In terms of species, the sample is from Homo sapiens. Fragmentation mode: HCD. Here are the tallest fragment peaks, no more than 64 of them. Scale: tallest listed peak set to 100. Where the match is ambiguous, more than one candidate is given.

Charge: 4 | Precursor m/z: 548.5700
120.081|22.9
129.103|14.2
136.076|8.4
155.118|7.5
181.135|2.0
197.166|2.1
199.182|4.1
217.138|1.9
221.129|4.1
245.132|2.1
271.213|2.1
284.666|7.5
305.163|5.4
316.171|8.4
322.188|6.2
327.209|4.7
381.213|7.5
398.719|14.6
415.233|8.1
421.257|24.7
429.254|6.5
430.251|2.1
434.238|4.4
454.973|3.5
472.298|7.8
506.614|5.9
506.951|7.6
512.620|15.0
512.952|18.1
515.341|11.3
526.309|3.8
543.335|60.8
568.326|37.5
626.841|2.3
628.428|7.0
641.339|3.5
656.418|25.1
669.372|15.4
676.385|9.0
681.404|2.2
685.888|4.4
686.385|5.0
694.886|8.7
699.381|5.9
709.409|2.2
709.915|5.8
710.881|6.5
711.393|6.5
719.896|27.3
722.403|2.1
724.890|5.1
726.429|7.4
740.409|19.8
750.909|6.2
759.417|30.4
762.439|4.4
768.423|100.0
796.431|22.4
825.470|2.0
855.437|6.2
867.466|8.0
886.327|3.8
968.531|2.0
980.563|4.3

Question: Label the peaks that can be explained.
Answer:
ion	m/z
y2 +RF	322.188
y3 +V	421.257
y4 +F	568.326
y4^2+	284.666
y5 +T	669.372
y6 +A	740.409
y7 +D	855.437
y8 +I	968.531
y10^2+ +RQ	626.841
y11^2+ +V	676.385
y12^2+ +S	719.896
y13^2+ +P	768.423
y13^3+	512.620
b4	472.298
b5 +A	543.335
b6 +L	656.418
b13^2+	726.429
y2-NH3	305.163
y6-H2O	722.403
y13-H2O^2+	759.417
b5-NH3	526.309
a5	515.341
a6	628.428
internal-ML-CO	217.138
internal-ML	245.132
internal-MLA	316.171
internal-MLAL	429.254
internal-PSVRQI	681.404
immonium F	120.081
y13^3+ isotope	512.952

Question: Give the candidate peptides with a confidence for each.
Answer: KVMLALPSVRQIDATFVRF (90%)

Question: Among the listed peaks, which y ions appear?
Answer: y2, y3, y4, y5, y6, y7, y8, y10, y11, y12 and y13.

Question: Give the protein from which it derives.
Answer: Protein phosphatase 1 regulatory subunit 7 (PPP1R7, Q15435), residues 342 to 360.

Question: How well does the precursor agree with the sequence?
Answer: From the calculated m/z, 548.5660, an error of +7.4 ppm follows.